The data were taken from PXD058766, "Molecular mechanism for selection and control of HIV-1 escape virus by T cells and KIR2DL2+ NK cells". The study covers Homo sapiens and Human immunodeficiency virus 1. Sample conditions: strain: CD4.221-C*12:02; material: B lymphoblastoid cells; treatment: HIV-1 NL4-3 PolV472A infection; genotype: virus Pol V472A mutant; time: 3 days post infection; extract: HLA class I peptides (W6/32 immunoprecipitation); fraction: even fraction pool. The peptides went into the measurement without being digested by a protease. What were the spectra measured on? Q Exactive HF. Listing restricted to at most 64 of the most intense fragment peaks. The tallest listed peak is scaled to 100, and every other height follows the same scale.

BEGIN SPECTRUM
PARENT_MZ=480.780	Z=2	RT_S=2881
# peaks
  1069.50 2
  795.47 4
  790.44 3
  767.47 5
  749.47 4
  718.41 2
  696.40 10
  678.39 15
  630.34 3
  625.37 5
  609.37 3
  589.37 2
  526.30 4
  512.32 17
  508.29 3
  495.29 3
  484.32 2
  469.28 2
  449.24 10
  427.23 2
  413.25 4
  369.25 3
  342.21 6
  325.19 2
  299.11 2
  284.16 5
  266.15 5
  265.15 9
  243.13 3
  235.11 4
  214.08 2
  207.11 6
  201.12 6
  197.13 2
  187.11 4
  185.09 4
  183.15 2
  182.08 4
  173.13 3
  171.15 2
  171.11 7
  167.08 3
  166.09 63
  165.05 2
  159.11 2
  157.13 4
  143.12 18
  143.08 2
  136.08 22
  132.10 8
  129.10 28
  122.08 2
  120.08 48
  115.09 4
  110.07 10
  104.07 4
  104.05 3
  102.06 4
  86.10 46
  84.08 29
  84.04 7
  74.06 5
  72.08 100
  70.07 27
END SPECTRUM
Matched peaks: y1 +F at 166.09 | y2 +V at 265.15 | y4 +PS at 449.24 | y7 +KNV at 790.44 | b2 +AV at 171.11 | b4 +KN at 413.25 | b5 +V at 512.32 | b6 +P at 609.37 | b7 +S at 696.40 | b8 +V at 795.47 | b5-NH3 at 495.29 | b7-H2O at 678.39 | a2 at 143.12 | a5 at 484.32 | a8 at 767.47 | int. SV-CO at 159.11 | int. PS-H2O at 167.08 | int. PS at 185.09 | int. SV at 187.11 | int. VP at 197.13 | int. VPS-H2O at 266.15 | int. VPS at 284.16 | int. VKN at 342.21 | Imm-P at 70.07 | Imm-V at 72.08 | Imm-K-NH3 at 84.08 | Imm-F at 120.08
Best hit: AVKNVPSVF (confidence 99%)
Backbone bonds with an ion: 6 of 8
From protein: Dynein axonemal heavy chain 17 (DNAH17, Q9UFH2)
Protein positions: 2848-2856
Protein's organism: Homo sapiens
Residues whose order the peaks leave open: A1-V2, K3-N4